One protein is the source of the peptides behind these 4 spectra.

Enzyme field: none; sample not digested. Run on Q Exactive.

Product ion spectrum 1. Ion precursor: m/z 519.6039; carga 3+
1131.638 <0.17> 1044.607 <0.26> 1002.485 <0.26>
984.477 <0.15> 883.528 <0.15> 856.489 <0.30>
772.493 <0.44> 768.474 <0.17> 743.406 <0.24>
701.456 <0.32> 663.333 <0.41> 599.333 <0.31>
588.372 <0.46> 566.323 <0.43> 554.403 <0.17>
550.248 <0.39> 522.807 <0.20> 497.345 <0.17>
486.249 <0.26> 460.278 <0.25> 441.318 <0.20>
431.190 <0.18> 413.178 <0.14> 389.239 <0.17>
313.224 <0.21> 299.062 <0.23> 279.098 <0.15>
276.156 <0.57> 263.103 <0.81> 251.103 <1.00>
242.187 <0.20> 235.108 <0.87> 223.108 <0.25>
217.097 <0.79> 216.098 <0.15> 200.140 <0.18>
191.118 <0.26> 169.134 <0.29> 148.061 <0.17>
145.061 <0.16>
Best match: FDYSGSQAIKALKE
Probability correct: 0.99
Lower-ranked matches: none close
Fragment ions:
1131.638 <0.17> [y11] 1044.607 <0.26> [y10] 1002.485 <0.26> [?]
984.477 <0.15> [?] 883.528 <0.15> [y8-NH3] 856.489 <0.30> [?]
772.493 <0.44> [y7] 768.474 <0.17> [?] 743.406 <0.24> [?]
701.456 <0.32> [y6] 663.333 <0.41> [?] 599.333 <0.31> [?]
588.372 <0.46> [y5] 566.323 <0.43> [y11²⁺] 554.403 <0.17> [?]
550.248 <0.39> [?] 522.807 <0.20> [y10²⁺] 497.345 <0.17> [?]
486.249 <0.26> [?] 460.278 <0.25> [y4] 441.318 <0.20> [int. KALK]
431.190 <0.18> [?] 413.178 <0.14> [?] 389.239 <0.17> [y3]
313.224 <0.21> [int. AIK] 299.062 <0.23> [?] 279.098 <0.15> [int. DY]
276.156 <0.57> [y2] 263.103 <0.81> [b2] 251.103 <1.00> [int. YS]
242.187 <0.20> [int. IK] 235.108 <0.87> [a2] 223.108 <0.25> [int. YS-CO]
217.097 <0.79> [?] 216.098 <0.15> [int. SQ] 200.140 <0.18> [int. KA]
191.118 <0.26> [?] 169.134 <0.29> [?] 148.061 <0.17> [y1]
145.061 <0.16> [int. SG]

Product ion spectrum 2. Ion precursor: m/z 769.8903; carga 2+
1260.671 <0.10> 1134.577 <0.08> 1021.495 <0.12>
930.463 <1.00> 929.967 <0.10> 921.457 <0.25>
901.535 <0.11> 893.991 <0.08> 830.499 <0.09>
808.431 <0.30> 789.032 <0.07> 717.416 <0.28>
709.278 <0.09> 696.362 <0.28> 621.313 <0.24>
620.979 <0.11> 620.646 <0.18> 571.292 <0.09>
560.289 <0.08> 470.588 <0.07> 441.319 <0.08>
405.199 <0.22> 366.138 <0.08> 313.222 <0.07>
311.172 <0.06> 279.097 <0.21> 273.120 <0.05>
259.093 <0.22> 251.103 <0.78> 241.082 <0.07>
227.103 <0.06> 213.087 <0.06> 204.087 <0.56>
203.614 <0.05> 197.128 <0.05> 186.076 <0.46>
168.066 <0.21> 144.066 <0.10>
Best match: DYSGSQAIKALKEE
Probability correct: 0.99
Lower-ranked matches: none close
Fragment ions:
1260.671 <0.10> [y12] 1134.577 <0.08> [b11] 1021.495 <0.12> [b10]
930.463 <1.00> [?] 929.967 <0.10> [?] 921.457 <0.25> [?]
901.535 <0.11> [y8] 893.991 <0.08> [?] 830.499 <0.09> [y7]
808.431 <0.30> [?] 789.032 <0.07> [?] 717.416 <0.28> [y6]
709.278 <0.09> [b7] 696.362 <0.28> [b13²⁺] 621.313 <0.24> [?]
620.979 <0.11> [?] 620.646 <0.18> [?] 571.292 <0.09> [?]
560.289 <0.08> [?] 470.588 <0.07> [?] 441.319 <0.08> [int. KALK]
405.199 <0.22> [y3] 366.138 <0.08> [?] 313.222 <0.07> [int. AIK]
311.172 <0.06> [?] 279.097 <0.21> [b2] 273.120 <0.05> [int. GSQ]
259.093 <0.22> [y2-H2O] 251.103 <0.78> [a2] 241.082 <0.07> [?]
227.103 <0.06> [?] 213.087 <0.06> [?] 204.087 <0.56> [?]
203.614 <0.05> [?] 197.128 <0.05> [?] 186.076 <0.46> [?]
168.066 <0.21> [?] 144.066 <0.10> [?]

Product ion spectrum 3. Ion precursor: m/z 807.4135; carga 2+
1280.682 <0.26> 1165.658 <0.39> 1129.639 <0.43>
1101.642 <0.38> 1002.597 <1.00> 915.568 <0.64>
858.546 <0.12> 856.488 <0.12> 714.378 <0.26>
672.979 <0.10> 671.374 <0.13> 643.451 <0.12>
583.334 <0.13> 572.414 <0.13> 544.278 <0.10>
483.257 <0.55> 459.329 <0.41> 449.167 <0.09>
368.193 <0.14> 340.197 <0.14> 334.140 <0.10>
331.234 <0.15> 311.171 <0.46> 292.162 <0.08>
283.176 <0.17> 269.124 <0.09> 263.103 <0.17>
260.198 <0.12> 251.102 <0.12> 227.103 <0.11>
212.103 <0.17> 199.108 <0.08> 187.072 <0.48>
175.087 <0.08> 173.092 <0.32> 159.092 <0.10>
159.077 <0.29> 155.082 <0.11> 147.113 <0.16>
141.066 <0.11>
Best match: GEFDYSGSQAIKALK
Probability correct: 0.99
Lower-ranked matches: none close
Fragment ions:
1280.682 <0.26> [y12] 1165.658 <0.39> [y11] 1129.639 <0.43> [?]
1101.642 <0.38> [?] 1002.597 <1.00> [y10] 915.568 <0.64> [y9]
858.546 <0.12> [y8] 856.488 <0.12> [?] 714.378 <0.26> [y13²⁺]
672.979 <0.10> [?] 671.374 <0.13> [?] 643.451 <0.12> [y6]
583.334 <0.13> [y11²⁺] 572.414 <0.13> [y5] 544.278 <0.10> [?]
483.257 <0.55> [?] 459.329 <0.41> [y4] 449.167 <0.09> [b4]
368.193 <0.14> [?] 340.197 <0.14> [?] 334.140 <0.10> [b3]
331.234 <0.15> [y3] 311.171 <0.46> [?] 292.162 <0.08> [?]
283.176 <0.17> [?] 269.124 <0.09> [?] 263.103 <0.17> [int. FD]
260.198 <0.12> [y2] 251.102 <0.12> [int. YS] 227.103 <0.11> [?]
212.103 <0.17> [?] 199.108 <0.08> [?] 187.072 <0.48> [b2]
175.087 <0.08> [?] 173.092 <0.32> [?] 159.092 <0.10> [?]
159.077 <0.29> [a2] 155.082 <0.11> [?] 147.113 <0.16> [y1]
141.066 <0.11> [?]

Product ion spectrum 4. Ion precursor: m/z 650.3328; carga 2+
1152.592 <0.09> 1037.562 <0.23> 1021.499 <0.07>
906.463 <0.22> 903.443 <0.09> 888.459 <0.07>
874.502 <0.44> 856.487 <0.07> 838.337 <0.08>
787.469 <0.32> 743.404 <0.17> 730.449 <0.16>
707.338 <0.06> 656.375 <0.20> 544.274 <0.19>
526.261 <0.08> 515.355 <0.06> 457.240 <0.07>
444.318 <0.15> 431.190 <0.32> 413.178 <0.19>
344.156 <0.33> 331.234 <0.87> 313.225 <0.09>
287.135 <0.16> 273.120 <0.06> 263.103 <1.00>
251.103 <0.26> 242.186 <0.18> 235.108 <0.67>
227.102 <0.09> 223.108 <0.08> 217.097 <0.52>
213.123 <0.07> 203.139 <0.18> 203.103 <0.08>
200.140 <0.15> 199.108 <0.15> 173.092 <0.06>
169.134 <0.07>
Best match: FDYSGSQAIKAL
Probability correct: 0.99
Lower-ranked matches: none close
Fragment ions:
1152.592 <0.09> [y11] 1037.562 <0.23> [y10] 1021.499 <0.07> [?]
906.463 <0.22> [?] 903.443 <0.09> [?] 888.459 <0.07> [?]
874.502 <0.44> [y9] 856.487 <0.07> [y9-H2O] 838.337 <0.08> [b8-H2O]
787.469 <0.32> [y8] 743.404 <0.17> [?] 730.449 <0.16> [y7]
707.338 <0.06> [?] 656.375 <0.20> [?] 544.274 <0.19> [?]
526.261 <0.08> [?] 515.355 <0.06> [y5] 457.240 <0.07> [?]
444.318 <0.15> [y4] 431.190 <0.32> [?] 413.178 <0.19> [?]
344.156 <0.33> [int. GSQA] 331.234 <0.87> [y3] 313.225 <0.09> [y3-H2O]
287.135 <0.16> [int. SQA] 273.120 <0.06> [int. GSQ] 263.103 <1.00> [b2]
251.103 <0.26> [int. YS] 242.186 <0.18> [int. IK] 235.108 <0.67> [a2]
227.102 <0.09> [?] 223.108 <0.08> [int. YS-CO] 217.097 <0.52> [?]
213.123 <0.07> [?] 203.139 <0.18> [y2] 203.103 <0.08> [?]
200.140 <0.15> [int. KA] 199.108 <0.15> [?] 173.092 <0.06> [?]
169.134 <0.07> [?]

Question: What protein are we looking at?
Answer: Multifunctional protein CAD (Cad, B2RQC6, Mus musculus).